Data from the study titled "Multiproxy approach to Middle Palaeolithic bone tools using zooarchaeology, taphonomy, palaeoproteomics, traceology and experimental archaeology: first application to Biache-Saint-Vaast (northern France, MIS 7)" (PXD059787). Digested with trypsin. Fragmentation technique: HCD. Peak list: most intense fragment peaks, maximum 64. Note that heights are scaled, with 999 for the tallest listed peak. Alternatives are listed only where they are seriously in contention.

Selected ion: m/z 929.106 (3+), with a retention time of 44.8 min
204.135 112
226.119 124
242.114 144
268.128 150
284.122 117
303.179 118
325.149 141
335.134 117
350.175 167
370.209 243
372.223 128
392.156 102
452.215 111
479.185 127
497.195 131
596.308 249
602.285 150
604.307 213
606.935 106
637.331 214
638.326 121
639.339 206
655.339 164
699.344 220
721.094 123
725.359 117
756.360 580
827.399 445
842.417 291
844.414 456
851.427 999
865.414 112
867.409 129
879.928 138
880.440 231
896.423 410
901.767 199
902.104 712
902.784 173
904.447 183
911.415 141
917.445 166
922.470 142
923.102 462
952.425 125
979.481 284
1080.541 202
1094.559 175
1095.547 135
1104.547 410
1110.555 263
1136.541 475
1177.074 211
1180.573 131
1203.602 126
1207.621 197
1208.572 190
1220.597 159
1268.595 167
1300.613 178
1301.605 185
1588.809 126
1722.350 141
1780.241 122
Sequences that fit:
- QGPSGSP(+15.99)GERGPP(+15.99)GPMGPP(+15.99)GLAGPP(+15.99)GEAGR (speculative)
Measured neutral mass: 2784.296 Da
Peak labels:
756.360: y8
1136.541: y24 2+
923.102: prec-H2O 3+
827.399: y9
1110.555: y12
699.344: y7
604.307: y13 2+
1207.621: y13
1208.572: y26 2+
1300.613: y28 2+
350.175: y7 2+
1268.595: b28-H2O 2+
602.285: y6
268.128: internal GPP(+15.99)
242.114: internal GPS
922.470: y10-H2O
325.149: internal GPP(+15.99)G
497.195: b6-NH3
867.409: y28 3+
952.425: b10-NH3
226.119: internal AGP
303.179: y3